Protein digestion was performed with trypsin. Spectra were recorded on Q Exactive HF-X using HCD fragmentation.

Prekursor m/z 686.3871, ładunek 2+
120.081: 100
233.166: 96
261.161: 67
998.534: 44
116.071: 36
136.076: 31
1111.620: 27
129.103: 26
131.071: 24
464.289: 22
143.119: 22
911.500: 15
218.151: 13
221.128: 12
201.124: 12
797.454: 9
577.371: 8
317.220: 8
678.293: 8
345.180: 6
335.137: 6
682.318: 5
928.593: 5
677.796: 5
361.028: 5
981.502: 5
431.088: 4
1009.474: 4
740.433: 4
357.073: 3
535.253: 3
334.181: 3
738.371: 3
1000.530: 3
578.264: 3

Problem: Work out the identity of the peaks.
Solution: 218.151 (y2), 317.220 (y3), 464.289 (y4), 577.371 (y5), 740.433 (y6), 797.454 (y7), 911.500 (y8), 998.534 (y9), 1111.620 (y10), 261.161 (b2), 129.103 (y1-H2O), 201.124 (y2-NH3), 981.502 (y9-NH3), 233.166 (a2), 335.137 (internal NGY), 120.081 (immonium F), 136.076 (immonium Y)

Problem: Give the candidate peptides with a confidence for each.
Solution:
- FLISNGYIFVAK | 99%

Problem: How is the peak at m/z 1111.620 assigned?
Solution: The ion observed at m/z 1111.620 is y10. It represents the last 10 residues (ISNGYIFVAK), charge 1+.